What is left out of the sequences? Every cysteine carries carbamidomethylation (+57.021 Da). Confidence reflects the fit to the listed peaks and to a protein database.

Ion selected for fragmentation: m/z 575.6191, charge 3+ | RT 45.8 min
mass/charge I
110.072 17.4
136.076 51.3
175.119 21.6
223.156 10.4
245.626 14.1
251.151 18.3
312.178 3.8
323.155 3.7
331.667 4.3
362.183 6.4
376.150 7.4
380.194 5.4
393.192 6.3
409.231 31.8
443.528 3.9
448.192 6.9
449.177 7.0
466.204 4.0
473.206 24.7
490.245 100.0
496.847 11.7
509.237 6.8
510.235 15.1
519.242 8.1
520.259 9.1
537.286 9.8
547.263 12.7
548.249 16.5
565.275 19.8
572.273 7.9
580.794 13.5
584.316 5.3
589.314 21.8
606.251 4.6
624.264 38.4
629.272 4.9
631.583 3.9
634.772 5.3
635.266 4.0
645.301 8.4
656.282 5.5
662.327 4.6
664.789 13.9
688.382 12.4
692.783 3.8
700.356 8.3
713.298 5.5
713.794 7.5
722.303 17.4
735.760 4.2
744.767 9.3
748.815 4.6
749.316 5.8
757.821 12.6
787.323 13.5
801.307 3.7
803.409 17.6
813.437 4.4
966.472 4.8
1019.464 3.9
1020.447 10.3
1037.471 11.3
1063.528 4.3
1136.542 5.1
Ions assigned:
mz,ion
175.119,y1 +R
393.192,y3 +SM
490.245,y4 +P
245.626,y4²⁺
589.314,y5 +V
688.382,y6 +V
803.409,y7 +D
966.472,y8 +Y
1063.528,y9 +P
580.794,y10²⁺ +P
466.204,b4
565.275,b5 +V
662.327,b6 +P
331.667,b6²⁺
380.194,b7²⁺ +P
1037.471,b9 +YD
519.242,b9²⁺
1136.542,b10 +V
448.192,b4-H2O
449.177,b4-NH3
547.263,b5-H2O
548.249,b5-NH3
645.301,b6-NH3
323.155,b6-NH3²⁺
1019.464,b9-H2O
1020.447,b9-NH3
510.235,b9-H2O²⁺
376.150,internal-PYD
473.206,internal-PPYD
572.273,internal-PPYDV
110.072,imm. H
136.076,imm. Y
Candidate peptides:
- QAEHVPPYDVVPSMR (confident)
PTMs: none; Formula: C76H117N21O23S; Precursor mass error: +0.2 ppm; Neutral mass: 1723.835 Da

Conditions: The biological material was derived from Homo sapiens. The sample was digested using trypsin. Fragmentation = HCD.